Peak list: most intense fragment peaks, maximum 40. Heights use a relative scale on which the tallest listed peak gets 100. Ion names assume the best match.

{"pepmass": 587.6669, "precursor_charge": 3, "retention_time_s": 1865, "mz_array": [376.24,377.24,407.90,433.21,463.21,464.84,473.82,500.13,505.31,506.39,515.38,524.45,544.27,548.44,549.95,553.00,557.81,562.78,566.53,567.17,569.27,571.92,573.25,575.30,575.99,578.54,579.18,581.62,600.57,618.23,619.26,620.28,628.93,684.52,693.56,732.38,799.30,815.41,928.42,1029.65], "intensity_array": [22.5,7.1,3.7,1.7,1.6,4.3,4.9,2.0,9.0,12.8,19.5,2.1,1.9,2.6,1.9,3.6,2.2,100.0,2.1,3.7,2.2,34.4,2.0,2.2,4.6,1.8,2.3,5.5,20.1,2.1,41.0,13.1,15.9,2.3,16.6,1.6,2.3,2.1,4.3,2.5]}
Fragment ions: 376.24 [y1 +K(tmt)]; 505.31 [y2 +E]; 619.26 [y4 +GG]; 732.38 [y5 +L]; 799.30 [b6]; 928.42 [b7 +E]; 464.84 [b7²⁺]; 1029.65 [b8 +T]; 515.38 [b8²⁺]; 571.92 [b9²⁺ +L]; 600.57 [b10²⁺ +G]; 628.93 [b11²⁺ +G]; 693.56 [b12²⁺ +E]; 815.41 [y6-H2O]; 506.39 [b8-H2O²⁺]; 562.78 [b9-H2O²⁺]; 684.52 [b12-H2O²⁺]; 377.24 [y1 M+1]; 620.28 [y4 M+1]
ID: (tmt)-PNSSALETLGGEK(tmt)
Est. probability: 99%
PTMs: a TMT 6/10/11-plex tag on the N-terminus and a TMT 6/10/11-plex tag on K13
Elemental formula: C70[13C]8H131N17[15N]2O26
Theoretical neutral mass: 1759.9722 Da
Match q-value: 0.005
Measured neutral mass: 1759.979 Da
Residues the ladder does not order: P1-L6

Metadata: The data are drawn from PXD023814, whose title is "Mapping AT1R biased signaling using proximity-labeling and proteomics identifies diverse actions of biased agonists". This sample is of Homo sapiens origin. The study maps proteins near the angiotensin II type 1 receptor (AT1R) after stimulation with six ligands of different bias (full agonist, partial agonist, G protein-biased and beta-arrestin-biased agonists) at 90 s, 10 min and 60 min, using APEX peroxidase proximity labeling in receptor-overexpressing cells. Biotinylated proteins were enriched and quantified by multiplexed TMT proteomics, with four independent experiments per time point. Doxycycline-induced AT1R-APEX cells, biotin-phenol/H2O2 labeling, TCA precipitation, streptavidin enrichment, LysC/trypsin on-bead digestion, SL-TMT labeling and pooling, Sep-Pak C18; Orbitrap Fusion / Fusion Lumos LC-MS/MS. Conditions of this sample: material: cells (streptavidin-enriched proximity-labeled proteins); genotype: doxycycline-inducible AT1R-APEX overexpression; extract: biotin-streptavidin enrichment; method: TMT multiplexed labeling, Orbitrap. The proteins had been digested by trypsin. Fragmentation: CID. Fragment masses are of low resolution, good to about 0.5 m/z.